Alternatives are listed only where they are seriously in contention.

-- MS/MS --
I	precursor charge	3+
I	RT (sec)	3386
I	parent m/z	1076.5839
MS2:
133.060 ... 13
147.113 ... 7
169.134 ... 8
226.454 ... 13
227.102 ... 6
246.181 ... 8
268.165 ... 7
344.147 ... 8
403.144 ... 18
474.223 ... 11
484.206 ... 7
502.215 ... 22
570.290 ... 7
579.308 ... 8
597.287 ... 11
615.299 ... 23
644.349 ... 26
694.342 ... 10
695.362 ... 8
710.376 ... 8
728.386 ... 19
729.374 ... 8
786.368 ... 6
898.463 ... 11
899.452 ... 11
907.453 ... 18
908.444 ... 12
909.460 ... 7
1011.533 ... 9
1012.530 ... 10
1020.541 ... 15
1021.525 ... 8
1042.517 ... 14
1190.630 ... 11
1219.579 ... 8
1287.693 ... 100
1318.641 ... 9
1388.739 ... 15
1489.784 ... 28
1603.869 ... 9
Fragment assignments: 147.113 -> y1 +K | 246.181 -> y2 +V | 579.308 -> y5 +FAD | 694.342 -> y6 +D | 907.453 -> y8 +NV | 1020.541 -> y9 +I | 1190.630 -> y11 +GL | 1287.693 -> y12 +P | 644.349 -> y12++ | 1388.739 -> y13 +T | 1489.784 -> y14 +T | 403.144 -> b4 | 502.215 -> b5 +V | 615.299 -> b6 +L | 728.386 -> b7 +L | 899.452 -> b9 +NG | 484.206 -> b5-H2O | 597.287 -> b6-H2O | 710.376 -> b7-H2O | 474.223 -> a5 | 268.165 -> internal PGL | 344.147 -> internal DEV
Peptide call: SADEVLLNGVQGITDLITTPGLINVDFADVK (probable, 90%)
Molecular formula: C143H235N35O49 | Monoisotopic mass: 3226.6973 Da | Error: +10.1 ppm | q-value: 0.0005 | Precursor neutral mass: 3226.730 Da | Order not shown by the fragments: S1-E4, N8-G9, V10-I17, G21-L22, N24-V25, F27-D29

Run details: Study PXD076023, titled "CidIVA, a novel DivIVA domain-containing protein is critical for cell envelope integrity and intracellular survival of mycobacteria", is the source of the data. Recorded for this sample: organism: Mycobacterium smegmatis; material: cell lysate immunoprecipitate; treatment: anti-FLAG pull-down; time: 12 h growth. The digest was prepared with trypsin. Instrument: orbitrap (fragmentation by HCD).